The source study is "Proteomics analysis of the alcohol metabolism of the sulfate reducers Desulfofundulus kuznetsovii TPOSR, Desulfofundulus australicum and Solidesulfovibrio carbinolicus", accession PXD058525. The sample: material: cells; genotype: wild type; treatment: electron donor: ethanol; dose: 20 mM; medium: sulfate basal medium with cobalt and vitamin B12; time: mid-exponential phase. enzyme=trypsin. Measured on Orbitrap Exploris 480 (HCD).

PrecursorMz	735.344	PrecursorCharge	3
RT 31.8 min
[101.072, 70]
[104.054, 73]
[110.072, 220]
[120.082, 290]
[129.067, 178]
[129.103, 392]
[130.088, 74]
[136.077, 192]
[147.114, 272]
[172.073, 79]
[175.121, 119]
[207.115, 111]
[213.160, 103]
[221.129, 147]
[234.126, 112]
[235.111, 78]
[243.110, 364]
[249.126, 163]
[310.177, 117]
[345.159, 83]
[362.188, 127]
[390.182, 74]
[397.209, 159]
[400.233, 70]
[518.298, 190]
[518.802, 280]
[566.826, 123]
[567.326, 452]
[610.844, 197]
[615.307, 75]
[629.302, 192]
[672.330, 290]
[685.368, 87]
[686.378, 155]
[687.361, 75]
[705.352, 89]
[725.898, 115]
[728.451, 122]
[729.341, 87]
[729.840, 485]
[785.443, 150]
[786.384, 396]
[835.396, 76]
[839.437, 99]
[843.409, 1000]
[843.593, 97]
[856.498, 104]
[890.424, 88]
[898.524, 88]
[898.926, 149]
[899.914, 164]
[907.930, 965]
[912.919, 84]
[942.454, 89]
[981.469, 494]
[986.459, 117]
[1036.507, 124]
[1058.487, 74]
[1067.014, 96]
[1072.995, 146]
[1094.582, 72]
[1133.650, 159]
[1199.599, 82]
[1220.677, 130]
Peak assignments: 843.409: y14^2+, 907.930: y15^2+, 981.469: y16^2+, 729.840: y12^2+, 786.384: y13^2+, 129.103: y1-18, 243.110: b3, 672.330: y11^2+, 120.082: immonium F, 147.114: y1, 136.077: immonium Y, 629.302: y5, 129.067: b2, 397.209: y3, 898.926: y15-18^2+, 310.177: y2, 942.454: y8, 729.341: parent-18^3+, 172.073: int(GN), 615.307: y10^2+, 1058.487: y18-17^2+, 130.088: y1-17, 390.182: b4, 104.054: immonium M, 101.072: a2
Suggested sequence: AGNFENLDNMREAITMSYK
How sure: 0.99
Mods: none
Calculated mass: 2203.0038 Da
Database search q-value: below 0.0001